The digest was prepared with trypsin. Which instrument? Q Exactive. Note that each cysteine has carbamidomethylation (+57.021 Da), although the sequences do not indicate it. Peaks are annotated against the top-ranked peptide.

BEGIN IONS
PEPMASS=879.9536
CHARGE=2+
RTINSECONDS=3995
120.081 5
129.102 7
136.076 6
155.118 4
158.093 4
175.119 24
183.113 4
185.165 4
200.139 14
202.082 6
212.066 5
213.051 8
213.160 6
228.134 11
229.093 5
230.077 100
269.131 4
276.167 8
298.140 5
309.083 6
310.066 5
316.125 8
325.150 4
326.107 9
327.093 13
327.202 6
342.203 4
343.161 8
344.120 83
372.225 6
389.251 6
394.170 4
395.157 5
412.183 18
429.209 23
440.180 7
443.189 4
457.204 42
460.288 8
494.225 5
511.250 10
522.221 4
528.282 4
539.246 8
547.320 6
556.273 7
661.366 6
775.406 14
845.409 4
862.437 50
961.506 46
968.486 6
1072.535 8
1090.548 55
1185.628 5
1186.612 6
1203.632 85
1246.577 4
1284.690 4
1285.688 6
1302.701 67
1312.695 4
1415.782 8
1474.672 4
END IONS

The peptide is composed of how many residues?
A total of 16 residues.

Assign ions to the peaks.
158.093,y1-NH3
175.119,y1
185.165,internal IV-CO
200.139,internal NI-CO
202.082,a2
212.066,b2-H2O
213.051,b2-NH3
213.160,internal IV
228.134,internal NI
229.093,internal NN
230.077,b2
276.167,y2
316.125,a3
326.107,b3-H2O
327.093,b3-NH3
327.202,internal NIV
342.203,internal VLE
343.161,internal DNI
344.120,b3
372.225,y3-NH3
389.251,y3
429.209,a4
440.180,b4-NH3
457.204,b4
460.288,y4
528.282,a5
539.246,b5-NH3
547.320,y5
556.273,b5
661.366,y6
775.406,y7
845.409,y8-NH3
862.437,y8
961.506,y9
1072.535,y10-H2O
1090.548,y10
1185.628,y11-H2O
1186.612,y11-NH3
1203.632,y11
1284.690,y12-H2O
1302.701,y12
1415.782,y13

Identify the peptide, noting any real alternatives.
- NDNIVLEVSNNSALTR | secure